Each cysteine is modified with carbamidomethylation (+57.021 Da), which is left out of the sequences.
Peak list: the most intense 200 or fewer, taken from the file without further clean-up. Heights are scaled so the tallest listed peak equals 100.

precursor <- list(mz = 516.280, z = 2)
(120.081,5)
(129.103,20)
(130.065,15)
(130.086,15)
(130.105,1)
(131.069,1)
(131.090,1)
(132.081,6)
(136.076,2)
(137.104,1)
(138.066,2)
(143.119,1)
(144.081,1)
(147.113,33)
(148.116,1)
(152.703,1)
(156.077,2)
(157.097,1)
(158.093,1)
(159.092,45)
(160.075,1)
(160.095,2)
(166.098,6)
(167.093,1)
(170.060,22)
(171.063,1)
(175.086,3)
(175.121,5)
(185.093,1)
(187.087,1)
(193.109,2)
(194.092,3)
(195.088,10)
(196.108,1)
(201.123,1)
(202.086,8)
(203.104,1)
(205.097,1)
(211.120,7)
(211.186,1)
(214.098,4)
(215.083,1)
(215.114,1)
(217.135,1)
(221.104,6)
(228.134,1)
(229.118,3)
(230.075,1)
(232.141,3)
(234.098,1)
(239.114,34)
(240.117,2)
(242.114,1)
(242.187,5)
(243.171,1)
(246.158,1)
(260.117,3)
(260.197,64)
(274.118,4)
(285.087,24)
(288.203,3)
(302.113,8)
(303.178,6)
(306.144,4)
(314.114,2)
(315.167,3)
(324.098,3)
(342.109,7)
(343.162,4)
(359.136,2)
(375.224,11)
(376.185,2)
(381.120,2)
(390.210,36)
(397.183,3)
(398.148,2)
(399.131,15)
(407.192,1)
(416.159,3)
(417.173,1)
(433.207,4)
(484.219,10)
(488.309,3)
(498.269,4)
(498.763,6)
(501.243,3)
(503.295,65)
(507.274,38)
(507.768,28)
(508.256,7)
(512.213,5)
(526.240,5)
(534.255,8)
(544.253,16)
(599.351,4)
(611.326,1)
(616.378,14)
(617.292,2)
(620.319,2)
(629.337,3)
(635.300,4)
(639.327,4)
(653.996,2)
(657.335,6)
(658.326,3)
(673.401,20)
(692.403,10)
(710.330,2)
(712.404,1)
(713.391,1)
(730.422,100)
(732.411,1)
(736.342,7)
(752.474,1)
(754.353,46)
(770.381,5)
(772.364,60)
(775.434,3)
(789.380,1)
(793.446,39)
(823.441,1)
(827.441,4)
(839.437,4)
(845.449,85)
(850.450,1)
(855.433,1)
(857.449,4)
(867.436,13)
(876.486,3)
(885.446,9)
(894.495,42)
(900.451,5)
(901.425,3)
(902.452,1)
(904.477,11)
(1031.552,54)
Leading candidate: HTTGFLDLK
Confidence: 0.99
Molecular formula: C47H74N12O14
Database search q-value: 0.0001
Protein match: Talin-1 isoform X1 (LOC113499982, A0A7E5W6Y1)
Measured neutral mass: 1030.545 Da
Peak identities: immonium F = 120.08, y1-18 = 129.10, y1-17 = 130.09, y1-18 M+1 = 130.11, y1-17 M+1 = 131.09, y1 = 147.11, y1 M+1 = 148.12, a2 = 211.12, b2-18 = 221.10, b2 = 239.11, b2 M+1 = 240.12, y2-18 = 242.19, y2-17 = 243.17, y2 = 260.20, internal TGF = 306.14, y3 = 375.22, internal FLD = 376.19, b4 = 397.18, internal TTGF = 407.19, internal GFLD = 433.21, y4 = 488.31, p-18^2+ = 507.27, p-17^2+ = 507.77, b5-18 = 526.24, b5 = 544.25, a6 = 629.34, b6-18 = 639.33, b6 = 657.34, y6 = 692.40, b7-18 = 754.35, b7 = 772.36, y7-18 = 775.43, y7 = 793.45, a8 = 857.45, b8-18 = 867.44, y8-18 = 876.49, b8 = 885.45, y8 = 894.50, p = 1031.55

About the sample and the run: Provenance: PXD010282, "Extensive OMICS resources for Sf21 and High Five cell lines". Organisms in this study: Spodoptera frugiperda and Trichoplusia ni. Sample conditions: strain: High Five; material: cells; extract: tryptic peptides, high pH reversed-phase prefractionated; method: MaxQuant Andromeda peak list, HCD FTMS. The peptides come from proteins digested with trypsin. Peaks come from MaxQuant's processed lists, in which most multiply charged fragments are given as 1+.